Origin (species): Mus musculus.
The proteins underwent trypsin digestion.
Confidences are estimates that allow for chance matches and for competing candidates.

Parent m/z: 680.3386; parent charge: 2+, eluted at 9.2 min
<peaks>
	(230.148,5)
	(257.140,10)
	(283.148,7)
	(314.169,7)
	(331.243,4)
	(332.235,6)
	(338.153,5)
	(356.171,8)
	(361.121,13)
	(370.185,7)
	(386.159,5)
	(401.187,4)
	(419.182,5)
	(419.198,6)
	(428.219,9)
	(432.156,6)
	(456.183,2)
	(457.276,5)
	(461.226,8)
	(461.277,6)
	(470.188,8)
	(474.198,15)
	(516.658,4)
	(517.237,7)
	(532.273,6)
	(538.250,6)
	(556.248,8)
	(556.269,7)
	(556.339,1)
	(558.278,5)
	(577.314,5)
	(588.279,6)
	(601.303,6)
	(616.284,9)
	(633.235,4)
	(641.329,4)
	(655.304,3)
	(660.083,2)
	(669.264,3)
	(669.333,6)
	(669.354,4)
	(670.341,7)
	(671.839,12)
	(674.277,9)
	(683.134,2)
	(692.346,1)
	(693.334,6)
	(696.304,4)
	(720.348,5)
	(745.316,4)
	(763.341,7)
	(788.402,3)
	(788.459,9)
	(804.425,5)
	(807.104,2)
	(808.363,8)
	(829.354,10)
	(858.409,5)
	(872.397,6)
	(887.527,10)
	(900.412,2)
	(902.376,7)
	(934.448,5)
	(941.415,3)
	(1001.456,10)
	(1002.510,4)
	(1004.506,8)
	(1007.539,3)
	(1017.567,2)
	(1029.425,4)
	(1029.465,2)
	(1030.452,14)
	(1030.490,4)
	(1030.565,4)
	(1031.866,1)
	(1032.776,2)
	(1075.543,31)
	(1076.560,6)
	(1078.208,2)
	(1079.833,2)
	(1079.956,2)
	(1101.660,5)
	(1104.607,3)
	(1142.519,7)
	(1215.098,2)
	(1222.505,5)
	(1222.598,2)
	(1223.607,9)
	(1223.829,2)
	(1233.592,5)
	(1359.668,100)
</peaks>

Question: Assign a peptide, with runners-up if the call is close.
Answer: HFAAEIC(+57.02)AEIAK [0.99]

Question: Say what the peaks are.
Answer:
  804.425 y7
  1004.506 y9
  1075.543 y10
  1222.598 y11
  356.171 b3
  556.248 b5
  669.333 b6
  829.354 b7
  900.412 b8
  1142.519 b10
  257.140 a2
  1359.668 parent

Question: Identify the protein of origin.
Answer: Tetratricopeptide repeat protein 21B (Ttc21b, Q0HA38), residues 880 to 891.